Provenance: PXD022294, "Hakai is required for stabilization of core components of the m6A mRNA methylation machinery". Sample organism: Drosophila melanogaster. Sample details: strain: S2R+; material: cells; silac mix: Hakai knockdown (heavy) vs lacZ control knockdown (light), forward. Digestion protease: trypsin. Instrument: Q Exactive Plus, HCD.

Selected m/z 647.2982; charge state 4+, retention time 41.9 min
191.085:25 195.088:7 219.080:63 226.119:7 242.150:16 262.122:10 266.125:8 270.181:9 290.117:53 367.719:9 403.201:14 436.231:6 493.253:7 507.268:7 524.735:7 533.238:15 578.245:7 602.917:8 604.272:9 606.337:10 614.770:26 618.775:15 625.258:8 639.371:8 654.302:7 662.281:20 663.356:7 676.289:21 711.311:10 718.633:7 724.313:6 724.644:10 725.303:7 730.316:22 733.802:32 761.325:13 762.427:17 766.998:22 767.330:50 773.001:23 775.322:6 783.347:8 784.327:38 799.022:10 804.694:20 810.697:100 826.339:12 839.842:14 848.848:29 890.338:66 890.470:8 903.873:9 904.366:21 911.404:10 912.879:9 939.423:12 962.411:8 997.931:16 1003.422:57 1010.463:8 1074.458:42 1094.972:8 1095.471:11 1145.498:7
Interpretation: GVLQGHAVQETDDTSHQEAAC(+125.05)HK
Confidence in the match: 99%
Next best: none
Elemental formula: C106H164N34O40S; Error: +2.8 ppm; Bonds covered: 16 of 22; Protein's organism: Bos taurus; Observed mass: 2585.164 Da; Termini: one end was not made by the enzyme
Marked peaks:
mz,ion
654.302,y5
783.347,y6
911.404,y7
524.735,y8++
618.775,y10++
676.289,y11++
733.802,y12++
784.327,y13++
848.848,y14++
912.879,y15++
962.411,y16++
997.931,y17++
711.311,y18+++
1094.972,y19++
730.316,y19+++
773.001,y20+++
810.697,y21+++
270.181,b3
663.356,b7
762.427,b8
775.322,y13-H2O++
839.842,y14-H2O++
903.873,y15-H2O++
904.366,y15-NH3++
266.125,internal GHA
436.231,internal LQGH
1095.471,y19++ isotope